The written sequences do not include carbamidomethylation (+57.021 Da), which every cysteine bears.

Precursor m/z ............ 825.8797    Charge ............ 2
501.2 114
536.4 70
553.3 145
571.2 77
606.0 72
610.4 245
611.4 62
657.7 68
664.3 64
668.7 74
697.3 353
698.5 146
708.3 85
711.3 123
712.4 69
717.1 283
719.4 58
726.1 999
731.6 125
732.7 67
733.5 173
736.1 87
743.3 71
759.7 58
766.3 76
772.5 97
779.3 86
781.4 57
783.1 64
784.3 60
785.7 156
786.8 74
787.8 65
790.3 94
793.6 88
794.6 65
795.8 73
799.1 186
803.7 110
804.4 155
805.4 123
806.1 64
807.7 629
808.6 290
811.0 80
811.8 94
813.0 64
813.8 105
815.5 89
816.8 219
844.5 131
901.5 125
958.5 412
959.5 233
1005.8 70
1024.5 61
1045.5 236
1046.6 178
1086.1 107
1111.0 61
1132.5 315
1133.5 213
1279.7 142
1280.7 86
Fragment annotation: b6-18 = 501.2 | y5-17 = 536.4 | y5 = 553.3 | y6 = 610.4 | y6 13C = 611.4 | y7 = 697.3 | y7 13C = 698.5 | y16^2 = 726.1 | parent-18^2 = 816.8 | y8 = 844.5 | y9 = 901.5 | y10 = 958.5 | y10 13C = 959.5 | b12-17 = 1024.5 | y11 = 1045.5 | y11 13C = 1046.6 | y12 = 1132.5 | y12 13C = 1133.5 | y13 = 1279.7 | y13 13C = 1280.7
Suggested sequence: SIGGGFSSGGFSGGSFSR
Probability correct: 50%
Alternative assignments: SLGGGFSSGGFSGGSFSR, 50%
Measured neutral mass: 1649.745 Da

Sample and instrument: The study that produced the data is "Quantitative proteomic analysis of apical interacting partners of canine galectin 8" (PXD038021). The sample was taken from Canis lupus familiaris. The sample: treatment: GST-galectin 8 pull-down; extract: apical biotinylation and two-step affinity purification. For digestion, trypsin was used. Instrument: LTQ Orbitrap Elite; fragmentation: CID. Fragments were measured at unit resolution, so match them within 0.5 m/z.